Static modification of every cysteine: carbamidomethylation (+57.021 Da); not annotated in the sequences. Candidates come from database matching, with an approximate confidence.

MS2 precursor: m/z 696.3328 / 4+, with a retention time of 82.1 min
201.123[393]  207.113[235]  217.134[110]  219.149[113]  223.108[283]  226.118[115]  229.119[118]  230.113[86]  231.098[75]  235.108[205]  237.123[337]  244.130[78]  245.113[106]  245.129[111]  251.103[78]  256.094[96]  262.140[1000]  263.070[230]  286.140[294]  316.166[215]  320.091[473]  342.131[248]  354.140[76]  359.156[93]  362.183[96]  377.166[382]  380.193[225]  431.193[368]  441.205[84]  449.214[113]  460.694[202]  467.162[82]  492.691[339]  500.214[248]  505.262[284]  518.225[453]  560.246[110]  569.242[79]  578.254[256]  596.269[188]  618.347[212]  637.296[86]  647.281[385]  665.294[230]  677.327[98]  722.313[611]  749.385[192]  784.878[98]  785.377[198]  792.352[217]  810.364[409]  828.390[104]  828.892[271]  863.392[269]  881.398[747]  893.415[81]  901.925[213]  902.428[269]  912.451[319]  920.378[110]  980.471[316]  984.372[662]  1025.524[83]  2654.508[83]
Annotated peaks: [(262.140, "y2 +DK"), (377.166, "y3 +D"), (505.262, "y4 +K"), (618.347, "y5 +I"), (749.385, "y6 +M"), (912.451, "y7 +Y"), (1025.524, "y8 +L"), (784.878, "y12^2+"), (828.390, "y13^2+ +S"), (901.925, "y14^2+ +F"), (380.193, "b3 +ELH"), (596.269, "b5 +SE"), (810.364, "b7 +VD"), (881.398, "b8 +A"), (441.205, "b8^2+"), (980.471, "b9 +V"), (244.130, "y2-H2O"), (245.113, "y2-NH3"), (359.156, "y3-H2O"), (893.415, "y14-NH3^2+"), (362.183, "b3-H2O"), (449.214, "b4-H2O"), (578.254, "b5-H2O"), (677.327, "b6-H2O"), (792.352, "b7-H2O"), (863.392, "b8-H2O"), (201.123, "int(EV-CO)"), (207.113, "int(FS-CO)"), (223.108, "int(SY-CO)"), (229.119, "int(EV)"), (235.108, "int(FS)"), (251.103, "int(SY)"), (286.140, "int(VDA)"), (354.140, "int(HSE)"), (902.428, "y14^2+ iso1")]
Potential peptides:
- ELHSEVDAVFSYENHLYMIKDDK - very strong, 99%
Elemental formula: C124H184N30O41S | Matched intensity: 55% | Bonds covered: 14 of 22 | Order taken from the database: E1-H3, S4-E5, V6-D7, Y12-H15, D22-K23

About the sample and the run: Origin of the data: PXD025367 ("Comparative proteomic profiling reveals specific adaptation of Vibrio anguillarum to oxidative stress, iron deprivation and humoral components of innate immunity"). The study examines how the fish pathogen Vibrio anguillarum adapts its proteome to conditions mimicking vibriosis: growth phase, oxidative stress, iron limitation and exposure to salmon serum (complement). Cell pellets and secretomes were profiled by label-free proteomics. Cultures in LB with 2% salt (LBs20) at 25°C harvested at several OD600 values or grown in M9va with salmon serum; pellet and secretome separated, bead homogenization, TCA precipitation, trypsin digestion, nanoLC-MS/MS on Ultimate 3000 with Q Exactive. Enzyme used for proteolysis: trypsin. Spectra from Q Exactive, fragmentation method HCD.